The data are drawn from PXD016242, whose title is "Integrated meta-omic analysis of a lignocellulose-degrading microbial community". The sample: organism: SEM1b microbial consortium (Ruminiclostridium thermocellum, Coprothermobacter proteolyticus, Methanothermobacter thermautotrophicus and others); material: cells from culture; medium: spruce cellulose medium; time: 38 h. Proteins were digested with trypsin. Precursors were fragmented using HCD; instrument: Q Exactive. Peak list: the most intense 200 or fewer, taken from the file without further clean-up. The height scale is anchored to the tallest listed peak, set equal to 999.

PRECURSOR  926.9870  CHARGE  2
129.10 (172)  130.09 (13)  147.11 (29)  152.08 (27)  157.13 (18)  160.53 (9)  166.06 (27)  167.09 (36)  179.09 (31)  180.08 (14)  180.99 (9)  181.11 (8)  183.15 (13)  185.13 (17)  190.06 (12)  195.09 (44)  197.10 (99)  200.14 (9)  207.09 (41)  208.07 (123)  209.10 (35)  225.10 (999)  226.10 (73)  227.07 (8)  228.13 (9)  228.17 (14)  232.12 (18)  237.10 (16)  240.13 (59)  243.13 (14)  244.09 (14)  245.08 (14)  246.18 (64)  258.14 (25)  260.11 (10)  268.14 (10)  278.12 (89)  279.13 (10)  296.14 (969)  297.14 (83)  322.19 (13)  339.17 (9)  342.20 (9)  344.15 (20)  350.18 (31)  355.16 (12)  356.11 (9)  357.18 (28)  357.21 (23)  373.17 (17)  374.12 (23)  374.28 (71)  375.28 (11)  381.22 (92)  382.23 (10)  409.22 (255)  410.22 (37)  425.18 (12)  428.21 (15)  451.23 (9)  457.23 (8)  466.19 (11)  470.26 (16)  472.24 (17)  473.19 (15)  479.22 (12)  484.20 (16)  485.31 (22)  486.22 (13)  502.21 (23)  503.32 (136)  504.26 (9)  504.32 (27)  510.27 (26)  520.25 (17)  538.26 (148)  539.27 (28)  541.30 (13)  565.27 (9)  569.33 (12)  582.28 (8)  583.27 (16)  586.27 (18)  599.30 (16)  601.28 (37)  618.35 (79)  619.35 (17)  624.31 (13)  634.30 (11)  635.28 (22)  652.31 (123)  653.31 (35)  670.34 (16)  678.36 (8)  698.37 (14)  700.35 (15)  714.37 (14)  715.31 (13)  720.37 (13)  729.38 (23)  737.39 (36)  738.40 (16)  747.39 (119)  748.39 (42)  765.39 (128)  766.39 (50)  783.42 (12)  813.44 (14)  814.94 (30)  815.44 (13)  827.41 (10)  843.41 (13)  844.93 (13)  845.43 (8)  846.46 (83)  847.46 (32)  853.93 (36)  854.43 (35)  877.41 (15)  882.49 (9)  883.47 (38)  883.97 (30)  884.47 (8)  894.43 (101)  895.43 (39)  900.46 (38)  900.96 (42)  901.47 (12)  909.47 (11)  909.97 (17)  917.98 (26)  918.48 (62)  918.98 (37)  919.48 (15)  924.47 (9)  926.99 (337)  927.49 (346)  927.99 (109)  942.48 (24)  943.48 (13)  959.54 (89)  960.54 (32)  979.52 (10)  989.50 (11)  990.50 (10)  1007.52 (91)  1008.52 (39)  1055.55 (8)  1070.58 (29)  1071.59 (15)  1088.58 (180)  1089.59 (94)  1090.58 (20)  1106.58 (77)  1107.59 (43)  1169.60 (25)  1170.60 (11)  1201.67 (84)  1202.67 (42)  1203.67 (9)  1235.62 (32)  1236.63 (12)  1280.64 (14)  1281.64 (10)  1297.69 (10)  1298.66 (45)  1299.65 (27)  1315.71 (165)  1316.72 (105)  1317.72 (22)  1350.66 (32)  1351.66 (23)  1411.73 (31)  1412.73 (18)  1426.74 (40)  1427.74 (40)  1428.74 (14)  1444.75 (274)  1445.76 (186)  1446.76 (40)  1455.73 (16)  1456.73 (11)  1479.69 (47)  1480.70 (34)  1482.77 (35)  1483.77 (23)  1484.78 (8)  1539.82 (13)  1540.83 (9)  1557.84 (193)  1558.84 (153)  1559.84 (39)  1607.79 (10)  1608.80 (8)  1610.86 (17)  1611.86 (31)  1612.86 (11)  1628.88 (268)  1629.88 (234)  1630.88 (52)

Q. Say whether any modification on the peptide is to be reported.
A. None.

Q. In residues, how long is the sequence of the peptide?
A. Peptide length = 16 residues.

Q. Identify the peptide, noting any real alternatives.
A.
1. SHAIENIELVEDEKVK (prob. 99%)

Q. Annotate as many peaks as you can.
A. 147.11 [y1+], 246.18 [y2+], 374.28 [y3+], 503.32 [y4+], 618.35 [y5+], 747.39 [y6+], 846.46 [y7+], 959.54 [y8+], 1088.58 [y9+], 1201.67 [y10+], 1315.71 [y11+], 1444.75 [y12+], 1557.84 [y13+], 1628.88 [y14+], 814.94 [y14++], 883.47 [y15++], 225.10 [b2+], 296.14 [b3+], 409.22 [b4+], 538.26 [b5+], 652.31 [b6+], 765.39 [b7+], 894.43 [b8+], 1007.52 [b9+], 504.26 [b9++], 1106.58 [b10+], 1235.62 [b11+], 1350.66 [b12+], 1479.69 [b13+], 1607.79 [b14+], 853.93 [b15++], 129.10 [y1-H2O+], 130.09 [y1-NH3+], 228.17 [y2-H2O+], 485.31 [y4-H2O+], 729.38 [y6-H2O+], 1070.58 [y9-H2O+], 1297.69 [y11-H2O+], 1426.74 [y12-H2O+], 714.37 [y12-NH3++], 1539.82 [y13-H2O+], 1610.86 [y14-H2O+], 1611.86 [y14-NH3+], 207.09 [b2-H2O+], 278.12 [b3-H2O+], 520.25 [b5-H2O+], 634.30 [b6-H2O+], 635.28 [b6-NH3+], 877.41 [b8-NH3+], 989.50 [b9-H2O+], 844.93 [b15-H2O++], 197.10 [a2+], 268.14 [a3+], 381.22 [a4+], 510.27 [a5+], 624.31 [a6+], 737.39 [a7+], 979.52 [a9+], 917.98 [prec-H2O++], 918.48 [prec-NH3++], 926.99 [prec++], 157.13 [internal-AI-CO], 181.11 [internal-HA-CO], 185.13 [internal-AI], 200.14 [internal-NI-CO], 209.10 [internal-HA], 227.07 [internal-ED-H2O], 228.13 [internal-NI], 240.13 [internal-EK-H2O], 243.13 [internal-IE], 244.09 [internal-EN], 245.08 [internal-ED], 258.14 [internal-EK], 322.19 [internal-HAI], 339.17 [internal-IEN-H2O], 342.20 [internal-ELV], 344.15 [internal-VED], 355.16 [internal-DEK-H2O], 356.11 [internal-EDE-H2O], 357.18 [internal-IEN], 357.21 [internal-EKV], 373.17 [internal-DEK], 374.12 [internal-EDE], 428.21 [internal-AIEN], 451.23 [internal-HAIE], 457.23 [internal-LVED], 470.26 [internal-IENI], 472.24 [internal-DEKV], 473.19 [internal-VEDE], 486.22 [internal-ENIE], 502.21 [internal-EDEK], 226.10 [b2+ isotope], 279.13 [b3-H2O+ isotope], 297.14 [b3+ isotope], 375.28 [y3+ isotope], 382.23 [a4+ isotope], 410.22 [b4+ isotope], 504.32 [y4+ isotope], 539.27 [b5+ isotope], 619.35 [y5+ isotope], 653.31 [b6+ isotope], 738.40 [a7+ isotope], 748.39 [y6+ isotope], 766.39 [b7+ isotope], 815.44 [y14++ isotope], 845.43 [b15-H2O++ isotope], 847.46 [y7+ isotope], 854.43 [b15++ isotope], 883.97 [y15++ isotope], 884.47 [y15++ 2nd isotope], 895.43 [b8+ isotope], 918.98 [prec-NH3++ isotope], 919.48 [prec-NH3++ 2nd isotope], 927.49 [prec++ isotope], 927.99 [prec++ 2nd isotope], 960.54 [y8+ isotope], 1008.52 [b9+ isotope], 1071.59 [y9-H2O+ isotope], 1089.59 [y9+ isotope], 1090.58 [y9+ 2nd isotope], 1107.59 [b10+ isotope], 1202.67 [y10+ isotope], 1203.67 [y10+ 2nd isotope], 1236.63 [b11+ isotope], 1316.72 [y11+ isotope], 1317.72 [y11+ 2nd isotope], 1351.66 [b12+ isotope], 1427.74 [y12-H2O+ isotope], 1428.74 [y12-H2O+ 2nd isotope], 1445.76 [y12+ isotope], 1446.76 [y12+ 2nd isotope], 1480.70 [b13+ isotope], 1540.83 [y13-H2O+ isotope], 1558.84 [y13+ isotope], 1559.84 [y13+ 2nd isotope], 1608.80 [b14+ isotope], 1612.86 [y14-NH3+ isotope], 1629.88 [y14+ isotope], 1630.88 [y14+ 2nd isotope]

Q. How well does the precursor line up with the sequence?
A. Since the calculated m/z is 926.9862, the error works out to +0.9 ppm.

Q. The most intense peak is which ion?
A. The signal at m/z 225.10 is annotated b2+: the first 2 residues (SH), charge 1+.